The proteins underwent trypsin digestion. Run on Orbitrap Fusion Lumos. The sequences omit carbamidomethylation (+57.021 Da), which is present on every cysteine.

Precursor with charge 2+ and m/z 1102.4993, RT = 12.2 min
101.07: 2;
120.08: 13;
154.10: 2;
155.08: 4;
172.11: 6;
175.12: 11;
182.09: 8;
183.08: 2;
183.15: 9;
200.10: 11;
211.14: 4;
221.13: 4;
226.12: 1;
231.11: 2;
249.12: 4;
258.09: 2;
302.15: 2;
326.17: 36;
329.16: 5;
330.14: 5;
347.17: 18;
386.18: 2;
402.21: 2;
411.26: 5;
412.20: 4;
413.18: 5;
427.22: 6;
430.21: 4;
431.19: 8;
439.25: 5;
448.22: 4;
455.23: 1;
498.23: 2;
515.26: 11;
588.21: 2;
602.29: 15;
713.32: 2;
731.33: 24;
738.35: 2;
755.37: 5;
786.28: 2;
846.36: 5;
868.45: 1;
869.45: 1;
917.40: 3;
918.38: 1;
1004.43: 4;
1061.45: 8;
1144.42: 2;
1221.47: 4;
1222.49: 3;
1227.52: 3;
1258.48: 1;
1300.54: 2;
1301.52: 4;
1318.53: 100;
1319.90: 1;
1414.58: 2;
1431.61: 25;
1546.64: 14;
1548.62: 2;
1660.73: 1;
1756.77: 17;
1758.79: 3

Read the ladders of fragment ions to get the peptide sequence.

Precursor: m/z 1102.4993; charge: 2+; neutral mass: 2202.984 Da.

y ladder from the C-terminus, baseline water + proton = 19.018:
y1 175.12: +156.10 = R
y? 515.26: +340.14 = a stretch that the mass alone does not identify
y? 602.29: +87.03 = S
y? 731.33: +129.04 = E
y? 846.36: +115.03 = D
y? 917.40: +71.04 = A
y? 1004.43: +87.03 = S
y? 1061.45: +57.02 = G
y? 1221.47: +160.02 = C(+57.02)
y? 1318.53: +97.06 = P
y? 1431.61: +113.08 = L/I
y? 1546.64: +115.03 = D
y? 1756.77: +210.13 = a gap that could be L/I + P
Step from the final y ion to the whole peptide (MH+): 447.22 = a stretch that the mass alone does not identify

b ladder as read from the N-terminus, with a proton (1.007) as the base:
b2 200.10: +199.09 = a gap that could be A + Q
b3 347.17: +147.07 = F
b4 448.22: +101.05 = T

These steps get as far as {199.09}FT{210.13}DLPCGSADES{340.14}R, leaving the gaps open. I and L are not distinguished.

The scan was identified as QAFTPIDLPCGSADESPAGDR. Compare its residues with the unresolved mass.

The gap of 199.09 is QA, calculated 199.096.
The gap of 210.13 is PI, calculated 210.137.
The gap of 340.14 is PAGD, calculated 340.138.
Whole peptide: calculated 2202.985 Da, measured 2202.984.

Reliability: 90%
Alternative assignments: QAFTPIDLPCGSADESPGADR 10%
Peak annotations (first sequence): y1 at 175.12, y5 at 515.26, y6 at 602.29, y7 at 731.33, y8 at 846.36, y9 at 917.40, y10 at 1004.43, y11 at 1061.45, y12 at 1221.47, y13 at 1318.53, y14 at 1431.61, y15 at 1546.64, y17 at 1756.77, b2 at 200.10, b3 at 347.17, b4 at 448.22, y5-NH3 at 498.23, y7-H2O at 713.32, y14-NH3 at 1414.58, b2-H2O at 182.09, b2-NH3 at 183.08, b3-H2O at 329.16, b3-NH3 at 330.14, b4-H2O at 430.21, b4-NH3 at 431.19, b7-H2O at 755.37, b8-H2O at 868.45, a1 at 101.07, a2 at 172.11, int. PI-CO at 183.15, int. PI at 211.14, int. FT-CO at 221.13, int. PAG at 226.12, int. FT-H2O at 231.11, int. FT at 249.12, int. PC at 258.09, int. PID at 326.17, int. TPID at 427.22, int. PIDL at 439.25, int. PCGSAD at 588.21, immonium F at 120.08, b8-H2O isotope at 869.45